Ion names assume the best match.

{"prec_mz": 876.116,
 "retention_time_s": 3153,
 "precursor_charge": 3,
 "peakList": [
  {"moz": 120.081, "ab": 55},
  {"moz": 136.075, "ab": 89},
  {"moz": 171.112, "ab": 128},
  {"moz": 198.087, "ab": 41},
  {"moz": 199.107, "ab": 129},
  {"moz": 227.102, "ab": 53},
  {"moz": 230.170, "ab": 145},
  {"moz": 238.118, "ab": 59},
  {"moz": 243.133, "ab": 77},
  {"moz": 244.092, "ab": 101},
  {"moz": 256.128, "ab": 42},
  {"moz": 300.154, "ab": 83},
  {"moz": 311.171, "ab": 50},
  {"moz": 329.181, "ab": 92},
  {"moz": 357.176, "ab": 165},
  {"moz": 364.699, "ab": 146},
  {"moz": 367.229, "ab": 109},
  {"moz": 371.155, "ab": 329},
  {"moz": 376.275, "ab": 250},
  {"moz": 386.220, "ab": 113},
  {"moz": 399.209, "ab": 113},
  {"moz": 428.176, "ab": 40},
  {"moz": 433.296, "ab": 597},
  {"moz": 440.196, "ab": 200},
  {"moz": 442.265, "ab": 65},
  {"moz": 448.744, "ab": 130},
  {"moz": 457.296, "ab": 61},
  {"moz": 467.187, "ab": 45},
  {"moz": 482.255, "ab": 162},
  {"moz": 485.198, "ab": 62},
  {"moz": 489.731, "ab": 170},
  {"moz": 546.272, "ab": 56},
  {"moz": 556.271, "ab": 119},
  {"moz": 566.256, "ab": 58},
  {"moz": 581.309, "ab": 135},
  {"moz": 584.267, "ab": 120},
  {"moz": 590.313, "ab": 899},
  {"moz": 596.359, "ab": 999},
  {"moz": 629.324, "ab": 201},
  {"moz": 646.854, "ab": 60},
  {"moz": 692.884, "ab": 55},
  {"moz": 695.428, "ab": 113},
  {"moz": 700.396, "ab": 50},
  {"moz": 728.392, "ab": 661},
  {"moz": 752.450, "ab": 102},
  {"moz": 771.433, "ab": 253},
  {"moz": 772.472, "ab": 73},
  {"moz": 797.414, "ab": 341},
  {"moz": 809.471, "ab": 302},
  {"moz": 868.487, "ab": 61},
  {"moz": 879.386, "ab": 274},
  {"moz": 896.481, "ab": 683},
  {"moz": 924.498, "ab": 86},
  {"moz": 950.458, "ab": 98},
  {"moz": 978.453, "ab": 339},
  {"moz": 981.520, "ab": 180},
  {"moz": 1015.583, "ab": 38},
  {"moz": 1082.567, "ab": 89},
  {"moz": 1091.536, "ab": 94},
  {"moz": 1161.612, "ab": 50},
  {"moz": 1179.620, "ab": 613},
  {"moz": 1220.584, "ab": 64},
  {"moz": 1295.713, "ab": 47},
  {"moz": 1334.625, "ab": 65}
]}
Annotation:
* 596.359 = y3+
* 590.313 = y10++
* 728.392 = b4+
* 1179.620 = y10+
* 433.296 = y2+
* 978.453 = b6+
* 371.155 = int PTGD
* 809.471 = y6+
* 879.386 = b5+
* 376.275 = y1+
* 629.324 = b3+
* 440.196 = b5++
* 981.520 = y8+
* 489.731 = b6++
* 357.176 = int IEGG
* 482.255 = b2+
* 364.699 = b4++
* 230.170 = whole tag
* 581.309 = y10-H2O++
* 199.107 = int PT
* 171.112 = int GL
* 695.428 = y4+
* 367.229 = b1+
* 752.450 = y5+
* 244.092 = int EGG
* 950.458 = a6+
* 1091.536 = b7+
* 1082.567 = y9+
* 136.075 = imm. Y
* 924.498 = y7+
* 300.154 = int IEG
* 243.133 = int IE
* 1334.625 = b10+
* 1220.584 = b8+
* 485.198 = int PTGDGG
* 646.854 = y11++
* 238.118 = int PTG-H2O
* 546.272 = b7++
* 120.081 = imm. F
* 700.396 = a4+
* 1161.612 = y10-H2O+
* 256.128 = int PTG
* 428.176 = int PTGDG
Candidates, best first:
1. [+229.1629]-HDFVC[+47.9847]VIEGGLPTGDGGVYGK[+229.1629] - 90%
Mods: a TMT 6/10/11-plex tag on the N-terminus, trioxidation on C5 and a TMT 6/10/11-plex tag on K21
Molecular formula: C110[13C]8H182N26[15N]2O37S
Share of listed intensity explained: 77%
Bond coverage: 19 of 20
Source protein: cytochrome-c3 hydrogenase (DQK91_07030, A0A6P1ZIM3)
Residues: 116-136
Observed mass: 2625.326 Da

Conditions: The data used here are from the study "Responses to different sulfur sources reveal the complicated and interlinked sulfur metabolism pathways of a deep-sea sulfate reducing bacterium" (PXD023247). The sample comes from Oceanidesulfovibrio marinus. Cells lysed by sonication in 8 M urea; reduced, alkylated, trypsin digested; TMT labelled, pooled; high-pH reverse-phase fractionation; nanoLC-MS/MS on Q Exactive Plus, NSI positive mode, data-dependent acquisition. The sample: run type: fraction series; strain: CS1; material: cells. Proteins were proteolysed with trypsin. Acquisition details: instrument Q Exactive Plus, fragmentation HCD.